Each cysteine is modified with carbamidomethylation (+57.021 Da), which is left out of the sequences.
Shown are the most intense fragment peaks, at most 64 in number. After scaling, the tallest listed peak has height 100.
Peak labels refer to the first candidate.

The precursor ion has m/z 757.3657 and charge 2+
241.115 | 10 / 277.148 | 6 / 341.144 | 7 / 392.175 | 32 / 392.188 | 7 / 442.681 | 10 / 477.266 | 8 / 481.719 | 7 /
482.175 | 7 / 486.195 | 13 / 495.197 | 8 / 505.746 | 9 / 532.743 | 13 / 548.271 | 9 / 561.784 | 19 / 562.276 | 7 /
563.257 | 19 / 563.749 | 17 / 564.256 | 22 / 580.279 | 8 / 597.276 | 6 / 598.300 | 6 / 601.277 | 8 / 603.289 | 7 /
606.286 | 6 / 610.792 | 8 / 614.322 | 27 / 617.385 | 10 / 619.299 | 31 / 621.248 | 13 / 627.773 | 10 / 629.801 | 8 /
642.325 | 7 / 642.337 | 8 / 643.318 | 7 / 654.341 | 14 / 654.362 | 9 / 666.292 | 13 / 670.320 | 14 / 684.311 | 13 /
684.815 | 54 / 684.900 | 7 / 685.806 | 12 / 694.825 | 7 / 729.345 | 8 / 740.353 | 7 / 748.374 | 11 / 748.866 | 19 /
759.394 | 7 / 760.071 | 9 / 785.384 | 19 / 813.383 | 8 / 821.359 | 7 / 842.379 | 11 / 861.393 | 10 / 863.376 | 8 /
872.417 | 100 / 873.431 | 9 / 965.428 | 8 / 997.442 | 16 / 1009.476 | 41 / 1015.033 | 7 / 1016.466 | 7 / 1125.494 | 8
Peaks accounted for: 277.148: b2, 392.188: b3, 561.784: y9^2, 563.257: b9^2, 610.792: b10-H2O^2, 614.322: a5, 619.299: y10^2, 642.325: b5, 654.362: y5, 684.311: b11^2, 729.345: b6, 748.374: precursor-H2O^2, 748.866: precursor-NH3^2, 785.384: y6, 842.379: b7-H2O, 872.417: y7, 997.442: b8, 1009.476: y8, 1125.494: b9
Interpretation: YLDIHSMHQLEK (confidence 0.99)
Mods: none
Precursor mass error: -15.0 ppm
Intensity explained: 44%
Cleavages seen: 9 of 11
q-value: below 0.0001

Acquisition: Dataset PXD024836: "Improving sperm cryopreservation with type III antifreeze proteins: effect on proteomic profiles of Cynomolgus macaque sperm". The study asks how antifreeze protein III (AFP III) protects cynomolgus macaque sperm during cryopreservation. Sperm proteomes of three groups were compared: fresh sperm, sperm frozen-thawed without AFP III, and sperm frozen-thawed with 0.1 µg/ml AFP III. Sample details: organism: Macaca fascicularis; material: sperm. Protease used: trypsin. Acquired on timsTOF Pro.